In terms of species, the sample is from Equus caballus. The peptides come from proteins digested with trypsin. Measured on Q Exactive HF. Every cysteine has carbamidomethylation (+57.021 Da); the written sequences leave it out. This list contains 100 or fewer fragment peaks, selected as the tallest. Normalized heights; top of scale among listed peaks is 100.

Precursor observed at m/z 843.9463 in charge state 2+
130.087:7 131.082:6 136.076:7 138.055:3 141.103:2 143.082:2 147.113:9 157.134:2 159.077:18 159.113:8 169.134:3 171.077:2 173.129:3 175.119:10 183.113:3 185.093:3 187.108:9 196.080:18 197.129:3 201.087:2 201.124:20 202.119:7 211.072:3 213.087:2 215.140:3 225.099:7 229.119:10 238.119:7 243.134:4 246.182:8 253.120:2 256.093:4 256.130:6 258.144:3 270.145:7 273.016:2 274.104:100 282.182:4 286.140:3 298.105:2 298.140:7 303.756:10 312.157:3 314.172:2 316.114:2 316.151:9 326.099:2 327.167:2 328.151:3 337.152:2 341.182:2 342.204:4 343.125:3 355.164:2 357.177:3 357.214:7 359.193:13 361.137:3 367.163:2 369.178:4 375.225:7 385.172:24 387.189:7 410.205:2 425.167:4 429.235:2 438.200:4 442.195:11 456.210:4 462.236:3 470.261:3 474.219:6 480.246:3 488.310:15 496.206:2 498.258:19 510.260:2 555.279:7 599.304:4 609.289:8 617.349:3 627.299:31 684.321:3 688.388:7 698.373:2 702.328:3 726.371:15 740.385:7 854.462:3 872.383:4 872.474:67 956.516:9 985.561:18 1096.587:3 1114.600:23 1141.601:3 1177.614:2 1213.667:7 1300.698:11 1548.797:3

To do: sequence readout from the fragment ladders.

The precursor's neutral mass is 1685.878 Da, given m/z 843.9463 and charge 2+.

y series, C-terminal residue first, counted from water plus a proton (19.018):
y1 147.113: +128.095 = K
y2 246.182: +99.069 = V
y3 375.225: +129.043 = E
y4 488.310: +113.085 = L/I
y5 617.349: +129.039 = E
y6 688.388: +71.039 = A
y8 872.474: +184.086 = possibly P + S (order not shown)
y9 985.561: +113.087 = L/I
y10 1114.600: +129.039 = E
y11 1213.667: +99.067 = V
y12 1300.698: +87.031 = S
Interval from the last y ion to the full peptide (MH+): 386.19 = a gap of unknown composition

b series, read from the N-terminus, starting from a proton (1.007):
b2 159.077: +158.070 = possibly A + S, or G + T (order not shown)
b3 274.104: +115.027 = D
b4 387.189: +113.085 = L/I
b5 474.219: +87.030 = S
b7 702.328: +228.109 = possibly D + L/I, or E + V, or M + P (order not shown)

From these steps alone: [158.070]DLSVEL[184.086]AELEVK. L = Leu or Ile.

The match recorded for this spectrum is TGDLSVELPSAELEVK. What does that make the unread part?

- TG: calculated 158.069, observed 158.070
- PS: calculated 184.085, observed 184.086
Calculated mass 1685.872 Da; observed 1685.878 Da.

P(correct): 99%
Peak annotations: {"147.113": "y(1)", "246.182": "y(2)", "375.225": "y(3)", "488.310": "y(4)", "617.349": "y(5)", "688.388": "y(6)", "872.474": "y(8)", "985.561": "y(9)", "1114.600": "y(10)", "1213.667": "y(11)", "1300.698": "y(12)", "159.077": "b(2)", "274.104": "b(3)", "387.189": "b(4)", "474.219": "b(5)", "702.328": "b(7)", "130.087": "y(1)-NH3", "357.214": "y(3)-H2O", "854.462": "y(8)-H2O", "1096.587": "y(10)-H2O", "256.093": "b(3)-H2O", "369.178": "b(4)-H2O", "456.210": "b(5)-H2O", "555.279": "b(6)-H2O", "684.321": "b(7)-H2O", "131.082": "a(2)", "359.193": "a(4)", "159.113": "internal-SV-CO", "173.129": "internal-LS-CO", "183.113": "internal-LS-H2O", "185.093": "internal-PS", "187.108": "internal-SV", "201.087": "internal-AE", "201.124": "internal-LS", "215.140": "internal-EL-CO", "229.119": "internal-DL", "238.119": "internal-PSA-H2O", "243.134": "internal-EL", "256.130": "internal-PSA", "286.140": "internal-GDL", "298.140": "internal-DLS-H2O", "314.172": "internal-AEL", "316.151": "internal-DLS", "342.204": "internal-VEL", "385.172": "internal-PSAE", "429.235": "internal-LSVE", "498.258": "internal-PSAEL", "627.299": "internal-PSAELE"}